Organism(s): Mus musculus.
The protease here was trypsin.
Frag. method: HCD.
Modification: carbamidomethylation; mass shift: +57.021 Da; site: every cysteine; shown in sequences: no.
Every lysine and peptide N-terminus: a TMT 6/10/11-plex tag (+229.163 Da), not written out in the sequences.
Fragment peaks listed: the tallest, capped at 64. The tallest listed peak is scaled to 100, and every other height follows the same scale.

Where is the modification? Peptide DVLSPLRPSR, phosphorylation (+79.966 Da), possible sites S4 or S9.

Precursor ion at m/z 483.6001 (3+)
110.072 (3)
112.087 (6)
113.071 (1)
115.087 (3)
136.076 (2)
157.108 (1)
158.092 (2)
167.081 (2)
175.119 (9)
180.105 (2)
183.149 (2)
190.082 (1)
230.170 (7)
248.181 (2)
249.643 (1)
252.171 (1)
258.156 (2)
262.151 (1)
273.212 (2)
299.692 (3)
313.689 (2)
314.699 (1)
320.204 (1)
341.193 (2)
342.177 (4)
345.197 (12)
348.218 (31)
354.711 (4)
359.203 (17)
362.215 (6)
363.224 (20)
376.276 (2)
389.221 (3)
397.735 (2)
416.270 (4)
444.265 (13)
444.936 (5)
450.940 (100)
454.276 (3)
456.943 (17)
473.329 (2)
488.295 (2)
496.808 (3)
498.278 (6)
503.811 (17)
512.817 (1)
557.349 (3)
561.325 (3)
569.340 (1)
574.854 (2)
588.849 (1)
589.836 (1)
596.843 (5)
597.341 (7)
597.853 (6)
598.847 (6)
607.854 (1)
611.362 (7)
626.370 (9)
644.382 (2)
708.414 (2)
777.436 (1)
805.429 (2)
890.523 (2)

The modification lies on S4, hence DVLS[Phospho]PLRPSR. A fit to y4^2 at 258.156, y3 at 359.203 and y6^2 at 363.224 is obtained with S4 and not with S9.

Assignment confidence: confident, 99%
Marked peaks:
| m/z | ion |
|---|---|
| 450.940 | p-98^3 |
| 363.224 | y6^2 |
| 503.811 | y9-98^2 |
| 359.203 | y3 |
| 444.265 | b2 |
| 345.197 | b1 |
| 175.119 | y1 |
| 626.370 | b4-98 |
| 611.362 | y5-17 |
| 230.170 | whole tag |
| 112.087 | R-17 immonium |
| 498.278 | y4-17 |
| 416.270 | a2 |
| 354.711 | y6-17^2 |
| 342.177 | y3-17 |
| 454.276 | y8-98^2 |
| 557.349 | b3 |
| 496.808 | b7-98^2 |
| 708.414 | y6-17 |
| 397.735 | y7-98^2 |
| 341.193 | y3-18 |
| 258.156 | y4^2 |
| 180.105 | y3^2 |
| 158.092 | y1-17 |
| 262.151 | y2 |
| 588.849 | b9-98^2 |
| 249.643 | y4-17^2 |
| 157.108 | y1-18 |
| 314.699 | y5^2 |